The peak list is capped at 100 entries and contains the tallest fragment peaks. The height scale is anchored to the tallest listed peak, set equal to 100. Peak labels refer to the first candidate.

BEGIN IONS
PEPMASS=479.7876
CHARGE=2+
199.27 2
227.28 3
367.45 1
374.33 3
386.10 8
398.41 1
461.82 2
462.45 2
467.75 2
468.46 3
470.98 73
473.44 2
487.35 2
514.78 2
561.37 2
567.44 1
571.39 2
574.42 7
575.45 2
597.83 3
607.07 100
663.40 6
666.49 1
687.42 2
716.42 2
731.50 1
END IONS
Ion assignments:
mz,ion
374.33,y3 +AQR
487.35,y4 +L
574.42,y5 +S
470.98,precursor-H2O 2+
575.45,y5 iso1
Shortlist: {"LGTLSLAQR": "very high"}
Molecular formula: C41H75N13O13
Calculated monoisotopic mass: 957.5607 Da
Precursor mass error: -0.1 ppm
Intensity explained: 37%
Order not shown by the fragments: L1-L4, A7-R9

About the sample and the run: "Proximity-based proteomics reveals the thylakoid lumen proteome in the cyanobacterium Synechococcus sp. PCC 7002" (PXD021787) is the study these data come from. Species in the dataset: Synechococcus sp. and Picosynechococcus sp. PCC 7002. Conditions of this sample: strain: PCC 7002; material: cells; medium: A+ medium, 37 °C, continuous light; treatment: biotin-phenol 2.5 mM 30 min then H2O2 10 mM 1 min (APEX2 labelling); extract: streptavidin enrichment of biotinylated proteins, on-bead trypsin digest. The proteins underwent trypsin digestion. The measurements were made on Q Exactive HF-X. MS2 resolution: low (0.5 m/z tolerance).